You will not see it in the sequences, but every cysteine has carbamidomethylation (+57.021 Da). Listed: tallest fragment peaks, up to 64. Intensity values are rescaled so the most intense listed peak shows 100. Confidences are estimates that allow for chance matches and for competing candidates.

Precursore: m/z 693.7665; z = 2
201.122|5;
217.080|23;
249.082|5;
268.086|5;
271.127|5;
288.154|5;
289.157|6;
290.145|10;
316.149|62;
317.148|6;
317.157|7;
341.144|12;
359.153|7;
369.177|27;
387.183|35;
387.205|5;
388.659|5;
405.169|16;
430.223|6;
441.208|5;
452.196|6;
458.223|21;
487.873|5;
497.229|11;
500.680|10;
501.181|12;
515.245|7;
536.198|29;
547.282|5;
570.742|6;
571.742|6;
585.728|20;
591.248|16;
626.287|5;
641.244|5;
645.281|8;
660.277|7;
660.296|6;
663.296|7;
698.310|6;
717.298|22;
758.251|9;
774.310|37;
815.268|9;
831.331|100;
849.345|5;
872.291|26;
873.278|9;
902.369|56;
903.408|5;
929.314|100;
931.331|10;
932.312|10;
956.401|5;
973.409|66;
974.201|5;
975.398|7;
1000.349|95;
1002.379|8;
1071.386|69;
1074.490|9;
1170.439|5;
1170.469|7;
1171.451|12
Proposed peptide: SEVAAGGGS(+79.97)WDDR
ID confidence: 99%
Molecular formula: C53H80N17O25P; Mass error: -4.6 ppm; Intensity explained: 81%; Backbone bonds with an ion: 10 of 12; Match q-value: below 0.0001; Source protein: Microtubule-associated protein 1S (MAP1S, Q66K74); Location: 313-325; Measured neutral mass: 1385.518 Da
Fragment assignments: 290.145 is y_2 | 405.169 is y_3 | 591.248 is y_4 | 758.251 is y_5 | 815.268 is y_6 | 872.291 is y_7 | 929.314 is y_8 | 1000.349 is y_9 | 500.680 is y_9^2 | 1071.386 is y_10 | 536.198 is y_10^2 | 1170.469 is y_11 | 585.728 is y_11^2 | 217.080 is b_2 | 316.149 is b_3 | 387.183 is b_4 | 458.223 is b_5 | 515.245 is b_6 | 660.277 is y_5-H3PO4 | 717.298 is y_6-H3PO4 | 359.153 is y_6-H3PO4^2 | 774.310 is y_7-H3PO4 | 831.331 is y_8-H3PO4 | 902.369 is y_9-H3PO4 | 973.409 is y_10-H3PO4 | 641.244 is y_12-H2O^2 | 369.177 is b_4-H2O | 497.229 is b_6-H2O | 698.310 is b_9-H3PO4 | 288.154 is a_3 | 501.181 is y_9^2 13C

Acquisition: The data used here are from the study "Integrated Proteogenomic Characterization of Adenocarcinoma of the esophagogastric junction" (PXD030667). Sample source (organism): Homo sapiens. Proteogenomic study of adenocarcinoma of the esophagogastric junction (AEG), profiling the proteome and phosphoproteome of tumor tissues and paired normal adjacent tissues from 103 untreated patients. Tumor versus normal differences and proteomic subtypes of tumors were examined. Digested with trypsin. Instrument | autoflex.